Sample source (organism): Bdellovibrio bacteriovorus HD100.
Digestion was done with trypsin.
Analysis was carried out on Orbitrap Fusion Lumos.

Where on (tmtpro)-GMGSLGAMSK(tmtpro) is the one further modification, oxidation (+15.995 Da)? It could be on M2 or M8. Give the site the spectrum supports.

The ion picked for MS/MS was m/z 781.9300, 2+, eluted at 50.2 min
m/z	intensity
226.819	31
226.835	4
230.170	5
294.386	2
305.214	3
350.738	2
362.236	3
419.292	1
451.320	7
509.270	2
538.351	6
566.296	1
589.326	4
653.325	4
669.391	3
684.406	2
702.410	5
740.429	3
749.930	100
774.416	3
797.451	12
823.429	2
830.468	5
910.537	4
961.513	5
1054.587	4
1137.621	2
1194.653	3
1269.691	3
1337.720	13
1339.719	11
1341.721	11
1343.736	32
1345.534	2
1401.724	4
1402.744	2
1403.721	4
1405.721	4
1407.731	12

Ion(s) b4 at 653.325, y5 at 797.451 and y8 at 1054.587: match for M2, no match for M8. Modification site M2, peptide (tmtpro)-GM(ox)GSLGAMSK(tmtpro).

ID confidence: secure
Identified fragments: 305.214 [whole tag], 362.236 [b1], 451.320 [y1], 509.270 [b2], 538.351 [y2], 566.296 [b3], 589.326 [b4-CH4SO], 653.325 [b4], 669.391 [y3], 702.410 [b5-CH4SO], 740.429 [y4], 749.930 [precursor-CH4SO(2+)], 797.451 [y5], 823.429 [b6], 830.468 [b7-CH4SO], 910.537 [y6], 961.513 [b8-CH4SO], 1054.587 [y8], 1137.621 [y9-CH4SO]